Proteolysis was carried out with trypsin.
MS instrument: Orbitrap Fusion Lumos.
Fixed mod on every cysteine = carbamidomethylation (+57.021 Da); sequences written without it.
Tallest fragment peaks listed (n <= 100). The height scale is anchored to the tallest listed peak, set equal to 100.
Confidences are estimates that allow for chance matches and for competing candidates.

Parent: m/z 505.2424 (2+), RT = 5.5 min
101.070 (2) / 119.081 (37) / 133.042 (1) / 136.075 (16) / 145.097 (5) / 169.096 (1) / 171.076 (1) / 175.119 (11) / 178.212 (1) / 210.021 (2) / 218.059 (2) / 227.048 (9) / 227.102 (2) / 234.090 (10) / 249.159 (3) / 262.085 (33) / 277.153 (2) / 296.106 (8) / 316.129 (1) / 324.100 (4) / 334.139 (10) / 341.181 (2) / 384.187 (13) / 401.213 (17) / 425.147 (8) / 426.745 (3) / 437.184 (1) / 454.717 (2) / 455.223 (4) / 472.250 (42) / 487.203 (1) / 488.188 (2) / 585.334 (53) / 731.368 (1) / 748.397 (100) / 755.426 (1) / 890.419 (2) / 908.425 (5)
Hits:
  TCYIAPER, near certain
Molecular formula: C43H68N12O14S
Calculated mass: 1008.4699 Da
Precursor error: +0.4 ppm
Matched intensity: 81%
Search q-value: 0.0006
Observed mass: 1008.470 Da
Ion assignments:
175.119	y1
401.213	y3
472.250	y4
585.334	y5
748.397	y6
908.425	y7
454.717	y7++
262.085	b2
425.147	b3
384.187	y3-NH3
455.223	y4-NH3
731.368	y6-NH3
890.419	y7-H2O
234.090	a2
169.096	int AP
227.102	int PE
249.159	int YI-CO
277.153	int YI
296.106	int CY-CO
324.100	int CY
437.184	int CYI
133.042	C(cam) immonium
136.075	Y immonium